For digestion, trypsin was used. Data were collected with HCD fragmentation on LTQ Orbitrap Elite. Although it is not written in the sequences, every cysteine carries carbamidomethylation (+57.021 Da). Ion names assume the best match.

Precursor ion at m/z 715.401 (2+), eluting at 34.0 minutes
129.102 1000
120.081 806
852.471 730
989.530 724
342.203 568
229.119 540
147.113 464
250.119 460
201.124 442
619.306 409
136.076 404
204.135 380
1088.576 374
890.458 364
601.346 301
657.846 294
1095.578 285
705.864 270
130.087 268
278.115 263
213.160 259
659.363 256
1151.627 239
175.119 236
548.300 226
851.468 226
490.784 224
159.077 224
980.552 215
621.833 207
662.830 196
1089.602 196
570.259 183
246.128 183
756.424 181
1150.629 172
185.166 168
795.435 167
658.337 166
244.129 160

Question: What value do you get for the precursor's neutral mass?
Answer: Neutral mass: 1428.787 Da; formula: (m/z − 1.00728) × 2.

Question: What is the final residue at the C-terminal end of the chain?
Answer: K, that is, lysine.

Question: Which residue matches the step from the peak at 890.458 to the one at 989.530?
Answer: Gap of 99.072 observed, consistent with residue mass 99.068 for valine (V).

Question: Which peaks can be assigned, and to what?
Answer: 129.10 (y1-H2O); 130.09 (y1-NH3); 147.11 (y1); 201.12 (a2); 229.12 (b2); 342.20 (b3); 548.30 (y5); 601.35 (y11(2+)); 890.46 (y8); 989.53 (y9)

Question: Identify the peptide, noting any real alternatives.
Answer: DILVVDNLKDGTK
Confidence in the match: almost certain